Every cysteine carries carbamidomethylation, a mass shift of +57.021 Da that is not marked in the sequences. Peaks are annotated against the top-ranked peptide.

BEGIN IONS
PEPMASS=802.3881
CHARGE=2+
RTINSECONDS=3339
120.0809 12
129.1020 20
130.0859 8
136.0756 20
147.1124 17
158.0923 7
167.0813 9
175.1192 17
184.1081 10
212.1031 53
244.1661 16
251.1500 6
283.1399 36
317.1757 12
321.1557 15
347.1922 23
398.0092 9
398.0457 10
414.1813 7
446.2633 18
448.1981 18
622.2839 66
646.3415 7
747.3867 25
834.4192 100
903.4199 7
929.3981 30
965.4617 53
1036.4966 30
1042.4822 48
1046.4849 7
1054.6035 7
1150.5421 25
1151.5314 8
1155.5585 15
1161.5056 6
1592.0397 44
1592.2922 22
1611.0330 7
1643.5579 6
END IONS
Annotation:
  147.1124 y1
  347.1922 y3
  446.2633 y4
  646.3415 y6
  747.3867 y7
  834.4192 y8
  965.4617 y9
  1036.4966 y10
  1150.5421 y11
  129.1020 y1-H2O
  130.0859 y1-NH3
  622.2839 b6-NH3
  184.1081 internal-PN-CO
  212.1031 internal-PN
  283.1399 internal-PNA
  414.1813 internal-PNAM
Proposed sequence: QDLPNAMSTAEVAEK [0.99]
Modified residues: none
Molecular formula: C66H110N18O26S
Theoretical neutral mass: 1602.7559 Da
Precursor error: +3.6 ppm
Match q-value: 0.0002
Protein: ADP-ribosylation factor (G4VDJ6)
Protein positions: 128-142
Precursor neutral mass: 1602.762 Da
Stretches of unproven order: Q1-P4, A10-E11, A13-E14

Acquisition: Organism of origin: Schistosoma mansoni. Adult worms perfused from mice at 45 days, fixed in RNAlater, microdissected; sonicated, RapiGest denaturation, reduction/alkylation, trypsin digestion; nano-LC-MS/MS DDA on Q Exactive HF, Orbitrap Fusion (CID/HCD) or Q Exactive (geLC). The sample: material: esophageal fragment; time: adult, 45 days after mouse infection. The proteins had been digested by trypsin.